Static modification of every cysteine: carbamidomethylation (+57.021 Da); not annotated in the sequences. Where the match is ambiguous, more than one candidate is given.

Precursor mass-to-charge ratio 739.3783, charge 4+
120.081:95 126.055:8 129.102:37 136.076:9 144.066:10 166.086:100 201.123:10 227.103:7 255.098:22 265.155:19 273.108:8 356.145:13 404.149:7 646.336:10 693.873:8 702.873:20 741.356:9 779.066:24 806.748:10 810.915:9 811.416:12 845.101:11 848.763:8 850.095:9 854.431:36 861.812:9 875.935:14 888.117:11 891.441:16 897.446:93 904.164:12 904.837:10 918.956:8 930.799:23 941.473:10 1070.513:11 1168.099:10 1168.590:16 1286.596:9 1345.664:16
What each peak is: {"166.086": "y1 +F", "265.155": "y2 +V", "144.066": "b1 +(ac)-T", "273.108": "b2 +E", "404.149": "b3 +M", "646.336": "b11 2+", "702.873": "b12 2+ +L", "810.915": "b14 2+ +SE", "918.956": "b16 2+ +ES", "1168.099": "b20 2+", "779.066": "b20 3+", "811.416": "b21 3+ +P", "854.431": "b22 3+ +E", "1345.664": "b23 2+ +E", "897.446": "b23 3+", "255.098": "b2-H2O", "693.873": "b12-H2O 2+", "201.123": "internal LS", "227.103": "internal PE", "356.145": "internal PEE", "120.081": "imm F", "1168.590": "b20 2+ 13C"}
What it could be: {"(ac)-TEMSSKSELKKLSEESLTRQPEEVF": 0.90}
Mods: acetylation on the N-terminus; Molecular formula: C126H208N32O47S; Precursor mass error: +8.5 ppm; Intensity explained: 71%; Bonds covered: 12 of 24; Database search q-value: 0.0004; Organism: Trichoplusia ni

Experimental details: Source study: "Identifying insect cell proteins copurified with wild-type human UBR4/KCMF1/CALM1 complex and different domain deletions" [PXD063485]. Organism: Trichoplusia ni. The sample: strain: High Five cells; material: purified recombinant human UBR4/KCMF1/CALM1 complex with copurified insect proteins; extract: HisTrap affinity and size-exclusion purification. The digesting enzyme was Asp-N. Acquired on Orbitrap Exploris 480 with HCD.